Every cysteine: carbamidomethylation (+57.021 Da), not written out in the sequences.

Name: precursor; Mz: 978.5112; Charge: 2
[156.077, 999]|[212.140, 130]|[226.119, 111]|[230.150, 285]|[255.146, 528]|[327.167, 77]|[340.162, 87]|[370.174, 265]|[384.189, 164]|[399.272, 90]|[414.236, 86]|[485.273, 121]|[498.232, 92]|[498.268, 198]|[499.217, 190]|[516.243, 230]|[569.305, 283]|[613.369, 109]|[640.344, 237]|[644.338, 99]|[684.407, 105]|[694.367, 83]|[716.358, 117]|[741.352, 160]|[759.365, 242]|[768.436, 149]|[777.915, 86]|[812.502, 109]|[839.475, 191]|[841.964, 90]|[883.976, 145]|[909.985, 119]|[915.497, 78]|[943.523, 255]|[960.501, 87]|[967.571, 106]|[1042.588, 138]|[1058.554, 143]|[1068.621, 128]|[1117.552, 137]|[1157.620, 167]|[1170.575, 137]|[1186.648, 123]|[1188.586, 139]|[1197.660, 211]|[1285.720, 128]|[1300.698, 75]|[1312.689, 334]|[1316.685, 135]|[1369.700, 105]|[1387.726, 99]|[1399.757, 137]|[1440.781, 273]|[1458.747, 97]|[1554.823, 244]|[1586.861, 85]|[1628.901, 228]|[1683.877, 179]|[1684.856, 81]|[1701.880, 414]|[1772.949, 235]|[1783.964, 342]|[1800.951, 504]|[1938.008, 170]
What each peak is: 156.077 = y1; 255.146 = y2; 370.174 = y3; 498.268 = y4; 569.305 = y5; 640.344 = y6; 768.436 = y7; 839.475 = y8; 967.571 = y9; 1068.621 = y10; 1197.660 = y11; 1312.689 = y12; 1440.781 = y13; 1554.823 = y14; 777.915 = y14++; 841.964 = y15++; 1783.964 = y16; 516.243 = b5; 644.338 = b6; 759.365 = b7; 1117.552 = b10; 1188.586 = b11; 1316.685 = b12; 1387.726 = b13; 694.367 = b13++; 1458.747 = b14; 1586.861 = b15; 1701.880 = b16; 1800.951 = b17; 883.976 = y16-NH3++; 384.189 = b4-H2O; 498.232 = b5-H2O; 499.217 = b5-NH3; 741.352 = b7-H2O; 1170.575 = b11-H2O; 1369.700 = b13-H2O; 1683.877 = b16-H2O; 1684.856 = b16-NH3; 1772.949 = a17; 212.140 = internal TK-H2O; 230.150 = internal TK; 399.272 = internal KAKA; 414.236 = internal AKDV
Best hit: GDTKNKDETKAKAAKDVH (prob. 0.99)
Elemental formula: C81H138N26O30
Cleavages seen: 16 of 17
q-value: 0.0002
Protein's organism: Caenorhabditis elegans
Measured neutral mass: 1955.008 Da

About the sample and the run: The sample was taken from Caenorhabditis elegans. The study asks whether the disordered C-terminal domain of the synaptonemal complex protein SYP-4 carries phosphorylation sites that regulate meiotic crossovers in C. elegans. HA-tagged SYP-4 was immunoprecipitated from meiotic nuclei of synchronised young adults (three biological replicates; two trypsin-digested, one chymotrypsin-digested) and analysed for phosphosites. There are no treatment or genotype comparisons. Recorded for this sample: strain: syp-4::ha(ie29); gfp::cosa-1(meIs8); genotype: HA-tagged SYP-4, GFP-tagged COSA-1; material: meiotic nuclei from germline; time: young adult (48 hours after L1); medium: peptone-enriched nematode growth medium with E. coli OP50; treatment: bait: anti-HA antibody (SYP-4::HA); extract: anti-HA immunoprecipitation, in-gel digestion. Proteolysis was carried out with chymotrypsin.